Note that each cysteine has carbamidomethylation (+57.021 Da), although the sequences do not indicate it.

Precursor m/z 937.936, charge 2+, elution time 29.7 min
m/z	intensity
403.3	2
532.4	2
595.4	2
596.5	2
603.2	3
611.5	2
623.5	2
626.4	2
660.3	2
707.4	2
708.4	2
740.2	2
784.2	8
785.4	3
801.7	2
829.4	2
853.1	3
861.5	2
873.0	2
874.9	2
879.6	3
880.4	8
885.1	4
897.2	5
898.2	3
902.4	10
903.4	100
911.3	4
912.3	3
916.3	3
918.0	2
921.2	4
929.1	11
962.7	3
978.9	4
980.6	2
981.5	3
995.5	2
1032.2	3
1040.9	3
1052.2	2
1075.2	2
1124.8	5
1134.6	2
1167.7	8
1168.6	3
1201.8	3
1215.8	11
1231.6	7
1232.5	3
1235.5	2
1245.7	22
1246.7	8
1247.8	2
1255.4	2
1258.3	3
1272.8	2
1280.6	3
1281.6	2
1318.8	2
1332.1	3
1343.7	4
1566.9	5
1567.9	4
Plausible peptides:
#1 NAFYVLGETNYAENNR (0.90)
Theoretical neutral mass: 1873.8595 Da; Intensity explained: 16%; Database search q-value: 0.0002; Order not shown by the fragments: N1-V5, G7-E8, N10-Y11, N14-R16
Fragment ions: y3+ (403.3); y4+ (532.4); b5+ (595.4); y5+ (603.2); y7+ (880.4); prec-H2O++ (929.1); y8+ (981.5); b9+ (995.5); y10+ (1167.7); y10+ M+1 (1168.6); y11+ (1280.6); y11+ M+1 (1281.6); b12+ (1343.7)

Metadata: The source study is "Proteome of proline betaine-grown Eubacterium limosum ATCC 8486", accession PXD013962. organism=Eubacterium limosum. Anaerobic cultures harvested at OD600 0.45; cryogrinding, RIPA and urea/thiourea lysis, TCA precipitation, trypsin digestion; 2D LC (high-pH C18, 8 fractions, then low-pH C18) on Orbitrap Fusion with CID/ETD ion-trap MS2. Conditions of this sample: strain: ATCC 8486; material: cells; medium: defined medium with 50 mM proline betaine; treatment: growth substrate proline betaine. The proteins had been digested by trypsin. Acquisition instrument: Orbitrap Fusion. Fragment m/z values are accurate only to about 0.5.